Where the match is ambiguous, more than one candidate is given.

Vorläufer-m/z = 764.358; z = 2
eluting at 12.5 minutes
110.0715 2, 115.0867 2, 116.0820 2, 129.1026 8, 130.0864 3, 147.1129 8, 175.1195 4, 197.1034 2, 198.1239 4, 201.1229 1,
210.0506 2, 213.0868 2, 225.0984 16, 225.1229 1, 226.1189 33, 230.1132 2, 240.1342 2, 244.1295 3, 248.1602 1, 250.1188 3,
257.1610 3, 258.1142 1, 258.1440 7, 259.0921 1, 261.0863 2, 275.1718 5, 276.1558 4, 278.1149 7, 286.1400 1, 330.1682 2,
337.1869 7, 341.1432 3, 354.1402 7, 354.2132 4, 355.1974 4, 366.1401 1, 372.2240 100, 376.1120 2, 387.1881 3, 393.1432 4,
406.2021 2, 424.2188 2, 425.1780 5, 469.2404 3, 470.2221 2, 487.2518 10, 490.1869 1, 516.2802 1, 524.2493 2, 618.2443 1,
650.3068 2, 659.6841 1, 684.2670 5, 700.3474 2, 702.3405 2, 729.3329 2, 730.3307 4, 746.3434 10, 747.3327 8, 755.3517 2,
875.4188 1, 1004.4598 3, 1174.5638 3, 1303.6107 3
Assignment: SHEAVESSNTNPQK [99%]
Molecular formula: C61H98N20O26; Intensity explained: 66%; Protein match: Kinesin motor domain-containing protein (CELE_T28C6.7, X5M5W2); Location: 1042-1055; Measured neutral mass: 1526.701 Da
Peak assignments: [(110.0715, "Imm-H"), (129.1026, "y1-H2O"), (130.0864, "y1-NH3"), (147.1129, "y1"), (197.1034, "a2"), (198.1239, "int PQ-CO"), (225.0984, "b2"), (226.1189, "int PQ"), (257.1610, "y2-H2O"), (258.1440, "y2-NH3"), (275.1718, "y2"), (354.1402, "b3"), (354.2132, "y3-H2O"), (355.1974, "y3-NH3"), (372.2240, "y3"), (387.1881, "int AVES"), (425.1780, "b4"), (469.2404, "y4-NH3"), (524.2493, "b5"), (755.3517, "p-H2O(2+)"), (875.4188, "y8"), (1004.4598, "y9"), (1174.5638, "y11"), (1303.6107, "y12")]

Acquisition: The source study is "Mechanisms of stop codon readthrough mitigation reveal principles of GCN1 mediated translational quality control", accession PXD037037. The study's record names Caenorhabditis elegans and Homo sapiens. The digestion used trypsin. These are HCD spectra acquired on Q Exactive HF.